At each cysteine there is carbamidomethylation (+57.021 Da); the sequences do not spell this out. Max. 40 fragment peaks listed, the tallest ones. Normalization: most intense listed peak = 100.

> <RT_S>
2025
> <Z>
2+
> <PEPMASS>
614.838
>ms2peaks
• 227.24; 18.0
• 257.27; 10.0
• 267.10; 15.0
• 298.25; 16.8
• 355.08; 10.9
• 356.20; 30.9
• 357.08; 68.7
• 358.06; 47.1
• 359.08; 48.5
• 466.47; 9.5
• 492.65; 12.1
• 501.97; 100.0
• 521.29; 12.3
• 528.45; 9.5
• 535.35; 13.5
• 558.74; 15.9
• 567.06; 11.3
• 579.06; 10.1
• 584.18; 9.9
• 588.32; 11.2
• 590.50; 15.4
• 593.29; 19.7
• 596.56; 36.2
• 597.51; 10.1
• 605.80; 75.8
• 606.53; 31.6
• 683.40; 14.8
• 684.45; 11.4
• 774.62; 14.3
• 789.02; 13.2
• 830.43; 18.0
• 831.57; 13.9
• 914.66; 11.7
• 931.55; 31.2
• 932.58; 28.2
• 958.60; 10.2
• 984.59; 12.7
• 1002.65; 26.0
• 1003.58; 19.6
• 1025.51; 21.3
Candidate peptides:
- LLATFDQHVGK, 0.99
Modified residues: none
Theoretical neutral mass: 1227.6612 Da
Intensity explained: 39%
Cleavages seen: 5 of 10
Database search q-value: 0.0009
Neutral mass: 1227.661 Da
Order not shown by the fragments: D6-V9, G10-K11
Assignments: y_6 (683.40); y_7 (830.43); y_8 (931.55); y_8²⁺ (466.47); y_9 (1002.65); y_9²⁺ (501.97); b_2 (227.24); b_3 (298.25); b_9 (1025.51); b_5-H2O (528.45); parent-H2O²⁺ (605.80); y_9 13C (1003.58)

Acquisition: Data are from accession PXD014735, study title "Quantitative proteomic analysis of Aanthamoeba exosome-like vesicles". The analysed material came from Acanthamoeba castellanii. The study characterises extracellular vesicles released by the free-living amoeba Acanthamoeba castellanii and tests their effects on host cells. Vesicles purified from culture supernatant were profiled by label-free LC-MS/MS proteomics in a single run. Sample conditions: strain: ATCC 30010; material: extracellular vesicles from culture supernatant; medium: PYG medium (proteose peptone yeast extract glucose); extract: exosome-like vesicle protein, trypsin digest, desalted. Cleaved with trypsin. Which instrument and fragmentation? LTQ Orbitrap and CID. Fragment tolerance: 0.5 m/z.